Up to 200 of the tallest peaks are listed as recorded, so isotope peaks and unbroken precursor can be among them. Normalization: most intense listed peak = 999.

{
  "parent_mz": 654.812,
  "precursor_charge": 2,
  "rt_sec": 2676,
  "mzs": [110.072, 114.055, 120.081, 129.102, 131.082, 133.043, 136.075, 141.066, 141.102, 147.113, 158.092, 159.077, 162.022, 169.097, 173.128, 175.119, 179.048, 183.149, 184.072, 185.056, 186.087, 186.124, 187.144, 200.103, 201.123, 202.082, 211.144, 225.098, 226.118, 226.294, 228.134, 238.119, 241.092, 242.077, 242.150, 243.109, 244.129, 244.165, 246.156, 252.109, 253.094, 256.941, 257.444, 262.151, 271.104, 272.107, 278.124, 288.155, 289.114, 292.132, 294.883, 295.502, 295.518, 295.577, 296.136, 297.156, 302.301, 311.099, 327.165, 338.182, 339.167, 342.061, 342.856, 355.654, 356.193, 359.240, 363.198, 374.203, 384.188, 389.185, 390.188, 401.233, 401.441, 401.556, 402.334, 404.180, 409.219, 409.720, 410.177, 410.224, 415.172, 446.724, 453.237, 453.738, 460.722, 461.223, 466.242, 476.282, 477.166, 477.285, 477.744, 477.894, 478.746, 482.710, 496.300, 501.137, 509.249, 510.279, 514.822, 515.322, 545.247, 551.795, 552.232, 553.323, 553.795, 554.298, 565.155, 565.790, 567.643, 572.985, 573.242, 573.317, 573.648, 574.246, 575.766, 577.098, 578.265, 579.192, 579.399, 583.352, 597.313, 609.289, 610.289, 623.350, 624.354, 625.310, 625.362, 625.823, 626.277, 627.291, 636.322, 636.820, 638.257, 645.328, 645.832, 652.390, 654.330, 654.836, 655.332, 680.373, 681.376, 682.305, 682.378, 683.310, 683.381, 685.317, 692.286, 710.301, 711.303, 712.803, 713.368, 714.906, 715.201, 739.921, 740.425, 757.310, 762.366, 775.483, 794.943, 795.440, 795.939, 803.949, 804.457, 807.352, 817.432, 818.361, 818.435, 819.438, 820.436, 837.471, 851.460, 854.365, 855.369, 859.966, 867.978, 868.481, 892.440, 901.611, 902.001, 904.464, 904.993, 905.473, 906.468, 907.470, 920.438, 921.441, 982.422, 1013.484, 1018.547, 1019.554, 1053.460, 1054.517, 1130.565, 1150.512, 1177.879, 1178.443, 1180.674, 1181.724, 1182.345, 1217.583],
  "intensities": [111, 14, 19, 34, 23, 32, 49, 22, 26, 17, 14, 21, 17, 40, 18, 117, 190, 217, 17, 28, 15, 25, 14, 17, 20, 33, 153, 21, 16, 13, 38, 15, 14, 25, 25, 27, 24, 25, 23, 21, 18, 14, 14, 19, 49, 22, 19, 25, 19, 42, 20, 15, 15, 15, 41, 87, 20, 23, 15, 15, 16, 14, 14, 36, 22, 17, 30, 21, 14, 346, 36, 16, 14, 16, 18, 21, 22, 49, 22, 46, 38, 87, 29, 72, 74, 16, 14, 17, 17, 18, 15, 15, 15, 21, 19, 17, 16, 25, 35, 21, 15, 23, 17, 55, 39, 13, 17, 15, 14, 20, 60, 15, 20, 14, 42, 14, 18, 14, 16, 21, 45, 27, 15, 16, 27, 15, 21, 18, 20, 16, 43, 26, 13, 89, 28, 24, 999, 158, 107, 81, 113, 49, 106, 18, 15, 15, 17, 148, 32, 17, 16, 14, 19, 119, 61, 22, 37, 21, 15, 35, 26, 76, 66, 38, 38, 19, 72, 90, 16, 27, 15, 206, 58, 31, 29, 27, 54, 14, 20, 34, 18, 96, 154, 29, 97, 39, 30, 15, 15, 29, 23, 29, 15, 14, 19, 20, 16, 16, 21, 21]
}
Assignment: SAHNYHPLPIC[Carbamidomethyl]
How sure: 0.99
Chemical formula: C58H85N17O16S
Monoisotopic mass: 1307.6081 Da
Matched intensity: 22%
Cleavages seen: 9 of 10
Taxon: Phaffia rhodozyma
Precursor neutral mass: 1307.609 Da
Matched peaks:
y3 389.185
y1 179.048
b6 710.301
imm. H 110.072
b8 920.438
b8++ 460.722
b5 573.242
a8 892.440
a6 682.305
imm. Y 136.075
y2 292.132
b3 296.136
b8 isotope 921.441
internal-HNY 415.172
b7 807.352
y3 isotope 390.188
b6++ 355.654
imm. C(cam) 133.043
b6 isotope 711.303
a2 131.082
b4 410.177
b2-H2O 141.066
b7++ 404.180
b2 159.077
b3-H2O 278.124
a6 isotope 683.310
b6-H2O 692.286
internal-HNYH 552.232
b8++ isotope 461.223
b9++ 509.249
y8 1013.484
b10 1130.565
a5 545.247
b10++ 565.790
b5 isotope 574.246

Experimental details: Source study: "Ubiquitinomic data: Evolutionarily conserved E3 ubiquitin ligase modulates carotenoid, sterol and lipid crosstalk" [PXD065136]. In terms of species, the sample is from Phaffia rhodozyma. Experimental condition: strain: CBS 6938; genotype: wild type; material: cells; time: 12 h culture; extract: K-ε-GG ubiquitin remnant peptide enrichment. The digest was prepared with trypsin. Run on Q Exactive HF-X, fragmented with HCD.